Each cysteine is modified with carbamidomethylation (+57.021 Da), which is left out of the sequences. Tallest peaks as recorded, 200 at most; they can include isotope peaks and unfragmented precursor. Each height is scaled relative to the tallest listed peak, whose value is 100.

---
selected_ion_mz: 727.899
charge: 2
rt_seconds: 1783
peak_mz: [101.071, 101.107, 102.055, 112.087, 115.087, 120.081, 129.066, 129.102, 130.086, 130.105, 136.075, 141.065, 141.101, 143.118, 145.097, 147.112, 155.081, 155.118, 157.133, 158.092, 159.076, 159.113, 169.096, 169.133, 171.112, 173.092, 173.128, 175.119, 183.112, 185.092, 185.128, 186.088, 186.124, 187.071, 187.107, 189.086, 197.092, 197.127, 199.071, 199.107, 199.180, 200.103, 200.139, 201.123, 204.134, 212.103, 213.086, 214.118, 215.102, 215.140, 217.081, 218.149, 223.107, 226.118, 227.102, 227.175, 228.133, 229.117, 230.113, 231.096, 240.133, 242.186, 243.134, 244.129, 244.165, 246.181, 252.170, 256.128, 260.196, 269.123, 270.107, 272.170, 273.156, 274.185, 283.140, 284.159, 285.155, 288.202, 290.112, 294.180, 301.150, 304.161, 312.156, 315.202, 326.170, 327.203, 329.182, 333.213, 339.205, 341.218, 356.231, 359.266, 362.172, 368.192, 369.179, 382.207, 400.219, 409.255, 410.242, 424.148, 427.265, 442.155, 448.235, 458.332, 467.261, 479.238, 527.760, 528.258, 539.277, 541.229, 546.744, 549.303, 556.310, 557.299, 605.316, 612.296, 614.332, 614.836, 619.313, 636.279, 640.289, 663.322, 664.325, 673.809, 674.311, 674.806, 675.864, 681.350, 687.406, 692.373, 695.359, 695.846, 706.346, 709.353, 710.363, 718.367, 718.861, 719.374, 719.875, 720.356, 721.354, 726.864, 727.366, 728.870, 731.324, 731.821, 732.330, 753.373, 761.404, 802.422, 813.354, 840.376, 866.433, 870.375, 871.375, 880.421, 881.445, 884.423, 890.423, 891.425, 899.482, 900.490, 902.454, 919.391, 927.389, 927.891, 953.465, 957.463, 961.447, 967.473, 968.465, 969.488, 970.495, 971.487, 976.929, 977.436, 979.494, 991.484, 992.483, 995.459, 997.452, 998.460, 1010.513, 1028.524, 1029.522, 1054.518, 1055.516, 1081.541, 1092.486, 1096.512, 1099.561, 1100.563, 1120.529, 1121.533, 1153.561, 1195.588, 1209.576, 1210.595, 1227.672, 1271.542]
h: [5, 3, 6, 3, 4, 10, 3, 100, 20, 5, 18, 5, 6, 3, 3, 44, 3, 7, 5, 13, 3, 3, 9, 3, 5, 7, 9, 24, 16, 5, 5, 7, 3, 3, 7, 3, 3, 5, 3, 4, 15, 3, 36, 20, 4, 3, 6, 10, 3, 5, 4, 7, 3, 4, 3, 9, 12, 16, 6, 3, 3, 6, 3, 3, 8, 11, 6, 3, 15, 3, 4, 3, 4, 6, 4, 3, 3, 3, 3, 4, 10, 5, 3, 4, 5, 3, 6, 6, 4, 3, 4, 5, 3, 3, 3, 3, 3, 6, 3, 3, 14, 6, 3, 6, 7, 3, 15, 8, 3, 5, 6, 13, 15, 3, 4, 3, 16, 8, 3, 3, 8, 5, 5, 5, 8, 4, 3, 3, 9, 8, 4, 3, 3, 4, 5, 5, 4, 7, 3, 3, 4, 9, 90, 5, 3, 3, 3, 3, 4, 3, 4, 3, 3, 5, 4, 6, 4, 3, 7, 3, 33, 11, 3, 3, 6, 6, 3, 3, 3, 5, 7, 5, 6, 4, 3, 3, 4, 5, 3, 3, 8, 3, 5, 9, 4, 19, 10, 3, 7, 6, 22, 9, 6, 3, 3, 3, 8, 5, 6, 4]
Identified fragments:
101.107	immonium K
102.055	immonium E
129.102	y1-H2O
130.086	y1-NH3
130.105	y1-H2O M+1
147.112	y1
200.139	a2
228.133	b2
242.186	y2-H2O
260.196	y2
270.107	int(PDG)
329.182	int(KAE)
339.205	b3-NH3
356.231	b3
359.266	y3
409.255	b4-H2O
410.242	b4-NH3
427.265	b4
442.155	int(PDGGD)
458.332	y4
539.277	b5-NH3
541.229	int(PDGGDV)
556.310	b5
614.332	y12 2+
614.836	y12 2+ M+1
687.406	y7
719.374	parent-NH3 2+
719.875	parent-NH3 2+ M+1
802.422	y8
899.482	y9
900.490	y9 M+1
997.452	b10
998.460	b10 M+1
1010.513	y10-H2O
1028.524	y10
1029.522	y10 M+1
1081.541	y11-H2O
1096.512	b11
1099.561	y11
1100.563	y11 M+1
1195.588	b12
1227.672	y12
Proposed peptides: {"NLKAEPDGGDVVLK": "99%"}
PTMs: none
Formula: C63H107N17O22
Share of listed intensity explained: 35%
Bond coverage: 10 of 13
Measured neutral mass: 1453.783 Da
Residues whose order the peaks leave open: N1-L2, G8-D10

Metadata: Conditions of this sample: organism: Homo sapiens; material: dental calculus; extract: EDTA demineralization, FASP tryptic digest. Peptides were generated by digestion with trypsin. Spectra were acquired on Q Exactive HF.